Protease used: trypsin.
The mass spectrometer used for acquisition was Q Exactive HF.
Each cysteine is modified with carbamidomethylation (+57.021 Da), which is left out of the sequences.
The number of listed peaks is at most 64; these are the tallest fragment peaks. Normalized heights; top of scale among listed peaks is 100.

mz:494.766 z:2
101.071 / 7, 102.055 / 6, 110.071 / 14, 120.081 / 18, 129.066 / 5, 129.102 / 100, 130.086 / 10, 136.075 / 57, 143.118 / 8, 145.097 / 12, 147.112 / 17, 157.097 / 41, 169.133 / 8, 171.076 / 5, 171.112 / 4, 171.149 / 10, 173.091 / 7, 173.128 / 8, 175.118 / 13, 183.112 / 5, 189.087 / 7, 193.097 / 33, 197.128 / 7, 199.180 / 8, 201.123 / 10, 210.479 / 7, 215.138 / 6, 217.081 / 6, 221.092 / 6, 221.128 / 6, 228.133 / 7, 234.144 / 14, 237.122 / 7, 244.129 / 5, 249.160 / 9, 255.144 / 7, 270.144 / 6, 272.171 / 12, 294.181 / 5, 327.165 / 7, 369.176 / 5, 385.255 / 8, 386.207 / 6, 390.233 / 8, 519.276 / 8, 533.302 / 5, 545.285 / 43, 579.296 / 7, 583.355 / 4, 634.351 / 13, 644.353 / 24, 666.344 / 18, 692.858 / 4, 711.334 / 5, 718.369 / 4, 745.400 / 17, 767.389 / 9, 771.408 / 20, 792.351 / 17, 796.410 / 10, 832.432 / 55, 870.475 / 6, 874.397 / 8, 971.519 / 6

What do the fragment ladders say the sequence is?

Taking the precursor at m/z 494.766 with its charge of 2+, we get a neutral mass of 987.517 Da.

In the y series, reading runs from the C-terminus and begins at water plus a proton (19.018):
y1 175.118: +156.100 = R
y2 272.171: +97.053 = P
y3 385.255: +113.084 = L/I
y4 545.285: +160.030 = C(+57.02)
y5 644.353: +99.068 = V
y6 745.400: +101.047 = T
y7 832.432: +87.032 = S
Remaining mass between the last y ion and MH+: 156.09 = possibly R, or G + V (order not shown)

b ions, from the N-terminus, starting at a proton (1.007):
b(n) 157.097: +156.090 = possibly R, or G + V (order not shown)
b(n) 244.129: +87.032 = S

Partial sequence: [156.090 Da]STVCLPR. Any L could be I.

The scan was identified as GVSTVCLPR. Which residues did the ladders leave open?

156.090 = GV (calculated 156.090)
The peptide's calculated mass is 987.517 Da.

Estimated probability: 99%
Annotated peaks: 129.102 (a2) | 157.097 (b2) | 171.076 (int(ST-H2O)) | 173.128 (int(TV-CO)) | 175.118 (y1) | 183.112 (int(TV-H2O)) | 189.087 (int(ST)) | 201.123 (int(TV)) | 244.129 (b3) | 255.144 (y2-NH3) | 272.171 (y2) | 327.165 (b4-H2O) | 385.255 (y3) | 545.285 (y4) | 644.353 (y5) | 745.400 (y6) | 832.432 (y7)